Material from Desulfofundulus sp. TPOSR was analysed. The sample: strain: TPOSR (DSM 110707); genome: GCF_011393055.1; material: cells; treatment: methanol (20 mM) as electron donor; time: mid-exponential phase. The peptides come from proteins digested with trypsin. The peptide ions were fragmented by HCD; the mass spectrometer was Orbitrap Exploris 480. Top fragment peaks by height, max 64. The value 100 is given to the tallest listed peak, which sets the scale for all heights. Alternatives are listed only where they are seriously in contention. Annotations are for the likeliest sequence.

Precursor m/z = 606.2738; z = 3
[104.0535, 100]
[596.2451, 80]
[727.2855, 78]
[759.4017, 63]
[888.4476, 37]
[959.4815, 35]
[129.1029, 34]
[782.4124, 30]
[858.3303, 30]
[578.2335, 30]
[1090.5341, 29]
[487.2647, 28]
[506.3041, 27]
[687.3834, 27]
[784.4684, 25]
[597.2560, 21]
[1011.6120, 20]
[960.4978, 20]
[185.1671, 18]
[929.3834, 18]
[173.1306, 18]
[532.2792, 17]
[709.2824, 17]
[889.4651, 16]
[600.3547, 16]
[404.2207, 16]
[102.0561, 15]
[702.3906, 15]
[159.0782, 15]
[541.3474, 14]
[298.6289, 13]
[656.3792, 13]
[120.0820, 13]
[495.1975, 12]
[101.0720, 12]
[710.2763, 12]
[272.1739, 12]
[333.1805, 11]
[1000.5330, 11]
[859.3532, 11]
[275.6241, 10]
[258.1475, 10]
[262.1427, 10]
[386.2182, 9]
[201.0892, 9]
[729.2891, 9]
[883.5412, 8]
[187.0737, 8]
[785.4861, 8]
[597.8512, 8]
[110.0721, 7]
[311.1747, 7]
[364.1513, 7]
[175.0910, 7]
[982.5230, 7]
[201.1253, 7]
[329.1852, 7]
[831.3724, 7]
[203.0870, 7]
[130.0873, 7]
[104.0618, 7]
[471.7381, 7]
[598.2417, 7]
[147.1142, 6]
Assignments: 147.1142 [y1], 262.1427 [y2], 333.1805 [y3], 404.2207 [y4], 532.2792 [y5], 702.3906 [y7], 759.4017 [y8], 888.4476 [y9], 959.4815 [y10], 1090.5341 [y11], 495.1975 [b5], 596.2451 [b6], 298.6289 [b6(2+)], 727.2855 [b7], 364.1513 [b7(2+)], 858.3303 [b8], 929.3834 [b9], 129.1029 [y1-H2O], 130.0873 [y1-NH3], 471.7381 [y10-NH3(2+)], 831.3724 [y17-H2O(2+)], 578.2335 [b6-H2O], 709.2824 [b7-H2O], 710.2763 [b7-NH3], 159.0782 [DA-CO internal], 175.0910 [MA-CO internal], 187.0737 [DA internal], 201.0892 [AE internal], 203.0870 [MA internal], 101.0720 [imm. Q], 102.0561 [imm. E], 104.0535 [imm. M], 110.0721 [imm. H]
Putative peptide: HGDANTMMAEGGIQAADK
Match probability: 0.99
Mods: none | Intensity explained: 64% | Backbone bonds with an ion: 12 of 17 | Residues the ladder does not order: H1-N5, G12-I13